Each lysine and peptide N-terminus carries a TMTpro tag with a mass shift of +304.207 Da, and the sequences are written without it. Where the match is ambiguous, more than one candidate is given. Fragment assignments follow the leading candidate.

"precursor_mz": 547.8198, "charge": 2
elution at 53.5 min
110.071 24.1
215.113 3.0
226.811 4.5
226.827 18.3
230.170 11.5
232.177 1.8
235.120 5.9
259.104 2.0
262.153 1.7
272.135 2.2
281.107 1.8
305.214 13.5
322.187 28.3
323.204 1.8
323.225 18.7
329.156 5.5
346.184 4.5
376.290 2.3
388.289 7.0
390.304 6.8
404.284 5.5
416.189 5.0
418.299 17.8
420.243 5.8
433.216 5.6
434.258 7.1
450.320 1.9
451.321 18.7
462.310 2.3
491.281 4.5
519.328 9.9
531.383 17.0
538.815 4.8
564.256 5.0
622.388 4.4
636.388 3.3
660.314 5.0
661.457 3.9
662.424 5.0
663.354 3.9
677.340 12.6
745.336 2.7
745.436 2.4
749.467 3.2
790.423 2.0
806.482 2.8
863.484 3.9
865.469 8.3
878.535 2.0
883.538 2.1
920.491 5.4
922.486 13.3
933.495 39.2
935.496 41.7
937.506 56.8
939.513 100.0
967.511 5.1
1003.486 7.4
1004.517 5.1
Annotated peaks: 215.113 y2-NH3 | 272.135 y3-NH3 | 305.214 tag ion | 329.156 y4-NH3 | 346.184 y4 | 390.304 a1 | 416.189 y5-NH3 | 418.299 b1 | 433.216 y5 | 531.383 b2 | 538.815 precursor-H2O 2+ | 564.256 y6 | 660.314 y7-NH3 | 662.424 b3 | 677.340 y7 | 806.482 b5
Proposed sequence: ILMSGGGR [secure, 99%]
Calculated mass: 1093.6239 Da; Precursor mass error: +1.1 ppm; Explained intensity: 19%; Bonds covered: 5 of 7

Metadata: Digestion of the proteins employed trypsin. Acquired on Orbitrap Fusion Lumos.